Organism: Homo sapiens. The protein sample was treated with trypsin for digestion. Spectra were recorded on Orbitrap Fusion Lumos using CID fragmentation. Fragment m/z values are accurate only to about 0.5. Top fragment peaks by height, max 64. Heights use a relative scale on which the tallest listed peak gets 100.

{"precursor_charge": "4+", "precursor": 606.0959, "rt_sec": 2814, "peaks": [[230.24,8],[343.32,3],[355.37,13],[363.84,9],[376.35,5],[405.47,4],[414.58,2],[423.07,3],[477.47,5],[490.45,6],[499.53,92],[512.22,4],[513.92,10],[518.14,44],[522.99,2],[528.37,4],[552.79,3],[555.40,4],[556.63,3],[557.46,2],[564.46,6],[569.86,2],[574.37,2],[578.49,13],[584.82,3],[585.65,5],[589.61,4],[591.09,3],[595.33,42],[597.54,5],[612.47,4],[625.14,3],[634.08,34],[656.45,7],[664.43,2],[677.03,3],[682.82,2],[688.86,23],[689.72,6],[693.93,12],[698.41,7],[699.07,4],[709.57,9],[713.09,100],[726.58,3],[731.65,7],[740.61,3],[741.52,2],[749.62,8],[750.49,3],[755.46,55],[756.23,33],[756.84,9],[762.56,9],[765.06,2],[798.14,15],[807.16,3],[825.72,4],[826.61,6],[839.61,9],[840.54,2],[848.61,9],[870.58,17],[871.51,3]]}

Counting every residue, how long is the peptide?
Length: 18 residues.

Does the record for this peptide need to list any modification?
Yes: a TMT 6/10/11-plex tag on the N-terminus and a TMT 6/10/11-plex tag on K18.

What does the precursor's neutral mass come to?
2420.354 Da, from (m/z − 1.00728) × 4.

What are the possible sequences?
(tmt)-IGQQVDREPGDVATPPRK(tmt)
Estimated confidence: very strong, 99%
Other candidates: n/a

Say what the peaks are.
b(1) (343.32), y(4)++ (363.84), y(1) (376.35), y(7)++ (499.53), b(7)++ (513.92), y(12)+++ (518.14), b(3) (528.37), b(8)++ (578.49), y(10)++ (634.08), b(4) (656.45), y(17)+++ (693.93), y(11)++ (698.41), y(4)-NH3 (709.57), b(11)++ (713.09), y(4) (726.58), b(5) (755.46), b(12)++ (762.56), b(13)++ (798.14), b(14)-H2O++ (839.61), b(14)++ (848.61), b(6) (870.58), b(6) isotope (871.51)

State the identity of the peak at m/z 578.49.
The signal at m/z 578.49 is annotated b(8)++: the first 8 residues (IGQQVDRE), charge 2+.

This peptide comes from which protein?
Origin recognition complex subunit 6 (ORC6, Q9Y5N6), residues 182 to 199.